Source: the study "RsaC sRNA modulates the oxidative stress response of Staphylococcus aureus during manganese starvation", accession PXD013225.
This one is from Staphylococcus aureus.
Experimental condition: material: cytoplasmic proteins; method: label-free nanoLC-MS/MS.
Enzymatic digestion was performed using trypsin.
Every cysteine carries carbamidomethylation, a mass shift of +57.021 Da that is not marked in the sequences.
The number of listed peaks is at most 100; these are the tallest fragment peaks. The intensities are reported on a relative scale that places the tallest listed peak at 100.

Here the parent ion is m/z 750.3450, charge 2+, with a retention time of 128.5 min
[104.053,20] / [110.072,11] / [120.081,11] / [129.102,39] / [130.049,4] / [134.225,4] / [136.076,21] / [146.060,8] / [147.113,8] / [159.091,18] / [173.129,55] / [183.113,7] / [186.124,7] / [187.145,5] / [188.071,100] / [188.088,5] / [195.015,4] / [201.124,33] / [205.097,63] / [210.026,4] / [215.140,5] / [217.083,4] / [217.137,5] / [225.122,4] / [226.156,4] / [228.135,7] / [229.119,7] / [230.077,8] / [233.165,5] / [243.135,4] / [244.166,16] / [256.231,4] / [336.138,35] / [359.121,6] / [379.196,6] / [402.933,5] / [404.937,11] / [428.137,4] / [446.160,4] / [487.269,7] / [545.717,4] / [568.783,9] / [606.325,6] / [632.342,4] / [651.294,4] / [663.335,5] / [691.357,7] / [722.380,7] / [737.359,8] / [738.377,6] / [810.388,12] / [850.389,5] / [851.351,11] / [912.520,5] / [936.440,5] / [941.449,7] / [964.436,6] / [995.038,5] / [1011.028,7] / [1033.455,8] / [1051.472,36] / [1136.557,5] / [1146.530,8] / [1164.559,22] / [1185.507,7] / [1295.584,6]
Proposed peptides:
1) SLNDESYKNIMW 99%
Modified residues: none
Formula: C66H98N16O22S
Theoretical neutral mass: 1498.6762 Da
Precursor mass error: -0.5 ppm
Intensity explained: 50%
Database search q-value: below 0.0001
Observed mass: 1498.675 Da
Stretches of unproven order: S1-L2, D4-E5, S6-Y7, K8-N9
Peaks accounted for:
104.053: immonium M
136.076: immonium Y
159.091: immonium W
173.129: a2
183.113: b2-H2O
201.124: b2
205.097: y1
217.083: int. ES
228.135: int. LN
230.077: int. ND
336.138: y2
359.121: int. NDE
379.196: int. SYK
487.269: int. KNIM
691.357: y5
941.449: y7
1033.455: b9-H2O
1051.472: b9
1136.557: a10
1146.530: b10-H2O
1164.559: b10
1185.507: y9
1295.584: b11